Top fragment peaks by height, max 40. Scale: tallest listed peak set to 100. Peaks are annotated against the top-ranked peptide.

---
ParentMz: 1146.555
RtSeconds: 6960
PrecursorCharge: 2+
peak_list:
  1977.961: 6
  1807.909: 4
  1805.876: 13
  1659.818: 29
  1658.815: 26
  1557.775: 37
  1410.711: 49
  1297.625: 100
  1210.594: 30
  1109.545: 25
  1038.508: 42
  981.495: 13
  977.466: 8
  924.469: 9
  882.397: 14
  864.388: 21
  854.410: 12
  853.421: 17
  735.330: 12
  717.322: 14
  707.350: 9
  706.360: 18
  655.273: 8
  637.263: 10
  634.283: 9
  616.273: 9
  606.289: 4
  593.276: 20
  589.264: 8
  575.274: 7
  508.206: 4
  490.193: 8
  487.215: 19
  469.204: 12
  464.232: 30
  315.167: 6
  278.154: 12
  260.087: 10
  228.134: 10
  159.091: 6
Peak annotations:
ion	m/z
y2 +MK	278.154
y3 +W	464.232
y4 +E	593.276
y5 +L	706.360
y6 +F	853.421
y7 +A	924.469
y8 +G	981.495
y9 +G	1038.508
y10 +A	1109.545
y11 +T	1210.594
y12 +S	1297.625
y13 +I	1410.711
y14 +F	1557.775
y15 +T	1658.815
y16 +F	1805.876
y18 +GD	1977.961
b3 +AGV	228.134
b4 +S	315.167
b6 +GD	487.215
b7 +F	634.283
b8 +T	735.330
b9 +F	882.397
b6-H2O	469.204
b7-H2O	616.273
b8-H2O	717.322
b9-H2O	864.388
b10-H2O	977.466
a7	606.289
a9	854.410
internal SGD	260.087
imm W	159.091
y15 isotope	1659.818
Proposed peptide: AGVSGDFTFISTAGGAFLEWMK (confidence 99%)
PTMs: none | Calculated monoisotopic mass: 2291.0933 Da | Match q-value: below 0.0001 | Precursor neutral mass: 2291.095 Da

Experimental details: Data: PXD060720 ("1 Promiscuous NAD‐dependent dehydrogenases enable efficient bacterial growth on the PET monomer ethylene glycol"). The sample under study is from Paracoccus denitrificans SD1. The study asks which enzymes let Paracoccus denitrificans grow on the PET monomer ethylene glycol. Label-free whole-cell proteomics compared cells grown on ethylene glycol with cells grown on glyoxylate, and also profiled laboratory-evolved strains grown on ethylene glycol. The sample: material: cells. Protein digestion was performed with trypsin. Instrument: Orbitrap Exploris 480, HCD.